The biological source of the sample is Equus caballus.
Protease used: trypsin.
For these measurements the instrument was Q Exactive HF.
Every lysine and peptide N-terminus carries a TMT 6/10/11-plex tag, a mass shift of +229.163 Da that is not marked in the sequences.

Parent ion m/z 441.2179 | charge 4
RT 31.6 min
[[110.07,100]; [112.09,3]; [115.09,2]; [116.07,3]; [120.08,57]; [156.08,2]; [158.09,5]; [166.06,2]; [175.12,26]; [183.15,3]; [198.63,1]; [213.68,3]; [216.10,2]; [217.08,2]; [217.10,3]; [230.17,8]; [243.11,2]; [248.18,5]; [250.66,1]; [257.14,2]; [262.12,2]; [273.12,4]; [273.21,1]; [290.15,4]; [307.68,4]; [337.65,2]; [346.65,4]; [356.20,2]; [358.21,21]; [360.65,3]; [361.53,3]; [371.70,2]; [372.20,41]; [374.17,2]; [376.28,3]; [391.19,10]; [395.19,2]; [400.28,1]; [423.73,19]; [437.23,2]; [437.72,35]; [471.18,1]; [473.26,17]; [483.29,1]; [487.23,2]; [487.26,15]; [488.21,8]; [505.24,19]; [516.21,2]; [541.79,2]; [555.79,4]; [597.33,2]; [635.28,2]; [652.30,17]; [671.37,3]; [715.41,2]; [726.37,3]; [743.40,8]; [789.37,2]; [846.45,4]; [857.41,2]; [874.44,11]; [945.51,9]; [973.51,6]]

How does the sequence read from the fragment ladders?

The neutral mass calculated from the precursor m/z 441.2179 and charge 4+ is 1760.842 Da.

The y series goes from the C-terminus, and its starting value is water plus a proton (19.018):
y1 175.12: +156.10 = R
y2 290.15: +115.03 = D
y3 391.19: +101.04 = T
y4 505.24: +114.05 = N
y5 652.30: +147.06 = F
y6 789.37: +137.07 = H
MH+ minus the last y ion: 972.48 = an unassigned stretch

b series read N-terminus first; origin at a proton (1.007):
b? 743.40: +742.39 = an unassigned stretch
b? 874.44: +131.04 = M
b? 973.51: +99.07 = V

From these steps alone: <742.39>MVHFNTDR.

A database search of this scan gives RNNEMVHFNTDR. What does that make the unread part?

- [+229.1629]-RNNE: calculated 742.392, observed 742.39
Calculated mass 1760.858 Da; observed 1760.842 Da.

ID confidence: 99%
Labelled peaks:
175.12 y1+
290.15 y2+
391.19 y3+
505.24 y4+
652.30 y5+
789.37 y6+
395.19 y6++
250.66 b2++
307.68 b3++
743.40 b4+
372.20 b4++
874.44 b5+
437.72 b5++
973.51 b6+
487.26 b6++
555.79 b7++
158.09 y1-NH3+
273.12 y2-NH3+
374.17 y3-NH3+
487.23 y4-H2O+
488.21 y4-NH3+
635.28 y5-NH3+
483.29 b2-NH3+
597.33 b3-NH3+
726.37 b4-NH3+
857.41 b5-NH3+
715.41 a4+
846.45 a5+
945.51 a6+
216.10 int. NT
217.08 int. TD
262.12 int. FN
110.07 Imm-H
112.09 Imm-R-NH3
120.08 Imm-F
230.17 cleaved tag